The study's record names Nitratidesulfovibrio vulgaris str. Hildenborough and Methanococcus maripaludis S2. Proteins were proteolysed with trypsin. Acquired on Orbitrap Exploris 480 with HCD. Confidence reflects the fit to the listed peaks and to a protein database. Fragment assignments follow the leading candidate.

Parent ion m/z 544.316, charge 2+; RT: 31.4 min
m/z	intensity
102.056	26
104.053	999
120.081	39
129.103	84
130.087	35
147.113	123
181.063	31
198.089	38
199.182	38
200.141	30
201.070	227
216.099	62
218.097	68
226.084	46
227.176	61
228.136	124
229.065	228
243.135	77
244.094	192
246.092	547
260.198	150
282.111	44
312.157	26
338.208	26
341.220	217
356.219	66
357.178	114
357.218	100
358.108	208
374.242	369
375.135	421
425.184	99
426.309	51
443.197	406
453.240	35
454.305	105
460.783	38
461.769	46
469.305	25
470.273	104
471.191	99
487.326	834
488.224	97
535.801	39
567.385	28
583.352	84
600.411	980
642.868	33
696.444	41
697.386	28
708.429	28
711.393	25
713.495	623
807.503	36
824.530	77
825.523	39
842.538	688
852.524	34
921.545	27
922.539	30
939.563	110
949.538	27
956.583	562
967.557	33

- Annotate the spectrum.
  imm(E)	102.056
imm(M)	104.053
y1-H2O	129.103
y1-NH3	130.087
y1	147.113
internal-LI-CO	199.182
internal-LN-CO	200.141
internal-NE-CO	216.099
a2	218.097
internal-NE-H2O	226.084
internal-LI	227.176
internal-LN	228.136
b2-NH3	229.065
internal-EL	243.135
internal-NE	244.094
b2	246.092
y2	260.198
internal-ELI-H2O	338.208
internal-ILN	341.220
internal-ELI	356.219
internal-NEL	357.178
y3-NH3	357.218
b3-NH3	358.108
y3	374.242
b3	375.135
internal-LILN	454.305
internal-ELIL	469.305
b4-NH3	471.191
y4	487.326
b4	488.224
parent-NH3++	535.801
y5	600.411
y6	713.495
y7-H2O	824.530
y7	842.538
y8-NH3	939.563
y8	956.583

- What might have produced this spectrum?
  MNELILNLK
How sure: 99%

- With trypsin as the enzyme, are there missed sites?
  No missed cleavages.